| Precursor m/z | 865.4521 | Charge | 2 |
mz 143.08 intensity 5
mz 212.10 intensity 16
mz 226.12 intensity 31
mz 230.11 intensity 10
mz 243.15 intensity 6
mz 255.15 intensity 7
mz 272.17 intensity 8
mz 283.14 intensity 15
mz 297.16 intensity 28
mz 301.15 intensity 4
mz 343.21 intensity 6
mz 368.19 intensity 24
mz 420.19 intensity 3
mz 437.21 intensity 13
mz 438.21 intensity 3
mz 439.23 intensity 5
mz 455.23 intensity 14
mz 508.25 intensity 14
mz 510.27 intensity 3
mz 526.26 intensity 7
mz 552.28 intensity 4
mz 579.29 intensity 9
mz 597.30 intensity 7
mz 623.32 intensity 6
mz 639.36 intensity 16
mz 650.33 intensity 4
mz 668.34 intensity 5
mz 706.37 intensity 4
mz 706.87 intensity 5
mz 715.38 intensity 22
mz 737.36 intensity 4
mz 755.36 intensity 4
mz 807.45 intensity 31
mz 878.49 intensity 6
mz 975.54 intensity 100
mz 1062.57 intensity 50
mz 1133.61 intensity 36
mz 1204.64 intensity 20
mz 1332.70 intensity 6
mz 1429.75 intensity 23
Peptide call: AASAPQAASPAPAPAQAPR [firm]
Modified residues: none
Share of listed intensity explained: 93%
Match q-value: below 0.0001
Order not shown by the fragments: P12-A13, P14-Q16, P18-R19
What each peak is:
  272.17 y2
  343.21 y3
  639.36 y6
  807.45 y8
  878.49 y9
  975.54 y10
  1062.57 y11
  1133.61 y12
  1204.64 y13
  1332.70 y14
  1429.75 y15
  715.38 y15++
  143.08 b2
  230.11 b3
  301.15 b4
  526.26 b6
  597.30 b7
  668.34 b8
  755.36 b9
  255.15 y2-NH3
  706.37 y15-H2O++
  706.87 y15-NH3++
  212.10 b3-H2O
  283.14 b4-H2O
  508.25 b6-H2O
  579.29 b7-H2O
  650.33 b8-H2O
  737.36 b9-H2O
  226.12 int(PQ)
  297.16 int(APQ)
  368.19 int(APQA)
  455.23 int(PQAAS)
  552.28 int(PQAASP)

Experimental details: The sample is from Paracoccus denitrificans PD1222. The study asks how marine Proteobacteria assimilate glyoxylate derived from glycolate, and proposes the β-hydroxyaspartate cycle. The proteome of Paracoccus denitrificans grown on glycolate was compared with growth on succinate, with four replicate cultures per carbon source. Recorded for this sample: strain: PD1222; material: cells; time: mid-exponential phase; extract: SDS lysate, tryptic peptides (SP3). The digest was prepared with trypsin. Instrument: Q Exactive.